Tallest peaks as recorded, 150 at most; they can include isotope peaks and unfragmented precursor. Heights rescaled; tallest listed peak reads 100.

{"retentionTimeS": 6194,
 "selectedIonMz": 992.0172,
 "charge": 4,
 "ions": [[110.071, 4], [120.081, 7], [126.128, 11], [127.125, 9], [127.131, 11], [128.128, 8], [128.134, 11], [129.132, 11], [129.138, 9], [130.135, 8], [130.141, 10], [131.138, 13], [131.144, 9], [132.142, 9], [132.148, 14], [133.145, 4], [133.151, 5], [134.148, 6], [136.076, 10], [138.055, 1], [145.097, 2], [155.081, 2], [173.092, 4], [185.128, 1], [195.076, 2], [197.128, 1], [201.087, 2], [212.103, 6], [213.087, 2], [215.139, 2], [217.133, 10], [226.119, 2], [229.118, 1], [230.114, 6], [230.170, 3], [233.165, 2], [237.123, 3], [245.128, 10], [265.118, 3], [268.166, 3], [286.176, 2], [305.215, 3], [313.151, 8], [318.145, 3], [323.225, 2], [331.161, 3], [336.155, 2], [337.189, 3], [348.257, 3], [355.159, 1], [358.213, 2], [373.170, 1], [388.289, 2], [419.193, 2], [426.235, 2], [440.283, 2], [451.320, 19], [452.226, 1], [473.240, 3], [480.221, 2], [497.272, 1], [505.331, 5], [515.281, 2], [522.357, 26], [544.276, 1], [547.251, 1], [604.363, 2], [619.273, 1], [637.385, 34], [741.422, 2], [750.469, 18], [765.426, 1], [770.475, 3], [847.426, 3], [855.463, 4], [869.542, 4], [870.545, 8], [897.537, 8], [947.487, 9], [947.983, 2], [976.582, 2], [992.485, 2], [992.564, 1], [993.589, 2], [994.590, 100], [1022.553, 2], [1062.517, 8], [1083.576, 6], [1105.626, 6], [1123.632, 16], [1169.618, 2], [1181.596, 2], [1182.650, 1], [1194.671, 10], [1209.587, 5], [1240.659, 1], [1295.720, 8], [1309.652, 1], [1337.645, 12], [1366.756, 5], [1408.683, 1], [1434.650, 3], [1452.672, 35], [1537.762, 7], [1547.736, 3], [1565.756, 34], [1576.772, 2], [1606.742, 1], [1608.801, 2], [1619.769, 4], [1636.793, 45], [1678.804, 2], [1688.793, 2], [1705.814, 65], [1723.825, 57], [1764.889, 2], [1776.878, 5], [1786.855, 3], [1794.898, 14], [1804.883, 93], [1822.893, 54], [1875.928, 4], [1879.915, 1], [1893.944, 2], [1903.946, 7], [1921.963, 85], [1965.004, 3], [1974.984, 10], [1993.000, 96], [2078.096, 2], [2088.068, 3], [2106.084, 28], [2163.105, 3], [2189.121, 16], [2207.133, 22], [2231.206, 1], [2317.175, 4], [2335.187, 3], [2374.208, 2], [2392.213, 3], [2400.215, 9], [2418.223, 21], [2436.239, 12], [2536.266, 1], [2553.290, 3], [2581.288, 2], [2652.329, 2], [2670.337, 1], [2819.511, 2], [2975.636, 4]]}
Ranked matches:
1. [+304.2071]-VENHYDFQDIASVVALTQTYATAEPFIDAK[+304.2071] (99%)
Elemental formula: C168[13C]14H276N38[15N]4O56
Theoretical neutral mass: 3964.0391 Da
Error: +0.1 ppm
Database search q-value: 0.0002
Matched peaks: imm H at 110.071, imm F at 120.081, reporter at 126.128, reporter at 127.125, reporter at 127.131, reporter at 128.128, reporter at 128.134, reporter at 129.132, reporter at 129.138, reporter at 130.135, reporter at 130.141, reporter at 131.138, reporter at 131.144, reporter at 132.142, reporter at 132.148, reporter at 133.145, reporter at 133.151, reporter at 134.148, imm Y at 136.076, internal AT-CO at 145.097, internal AT-H2O at 155.081, internal AT at 173.092, internal IA at 185.128, internal LT-H2O at 197.128, internal AE at 201.087, internal TQ-H2O at 212.103, internal LT at 215.139, internal PF-CO at 217.133, internal DI at 229.118, internal TQ at 230.114, internal TY-CO at 237.123, internal PF at 245.128, internal TY at 265.118, internal SVV-H2O at 268.166, internal SVV at 286.176, whole tag at 305.215, internal TQT-H2O at 313.151, internal TYA-H2O at 318.145, internal TQT at 331.161, internal TYA at 336.155, internal PFI at 358.213, internal ATAE at 373.170, y1 at 451.320, internal PFID at 473.240, a2 at 505.331, y2 at 522.357, internal PFIDA at 544.276, y3 at 637.385, y4 at 750.469, y5 at 897.537, b5 at 947.487, y6-H2O at 976.582, y6 at 994.590, y16 2+ at 1022.553, b6 at 1062.517, y7-H2O at 1105.626, y7 at 1123.632, a7 at 1181.596, y8 at 1194.671, b7 at 1209.587, y9 at 1295.720, a8 at 1309.652, b8 at 1337.645, y10 at 1366.756, b9-H2O at 1434.650, b9 at 1452.672, a10 at 1537.762, b10-H2O at 1547.736, b10 at 1565.756, a11 at 1608.801, b11-NH3 at 1619.769, b11 at 1636.793, b12-H2O at 1705.814, b12 at 1723.825, a13 at 1794.898, b13-H2O at 1804.883, b13 at 1822.893, b14-H2O at 1903.946, b14 at 1921.963, a15 at 1965.004, b15-H2O at 1974.984, b15 at 1993.000, a16 at 2078.096, b16-H2O at 2088.068, b16 at 2106.084, b17-H2O at 2189.121, b17 at 2207.133, b18-H2O at 2317.175, b18 at 2335.187, b19-H2O at 2418.223, b19 at 2436.239, b20-H2O at 2581.288, b21-H2O at 2652.329, b21 at 2670.337

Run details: Sample organism: Rattus norvegicus. Recorded for this sample: material: hippocampus; time: young adult (8 weeks old at start); tmt mix: ethanol gavage and water gavage rats; fraction: 6. Proteolytic enzyme: trypsin. Data were collected on Q Exactive HF.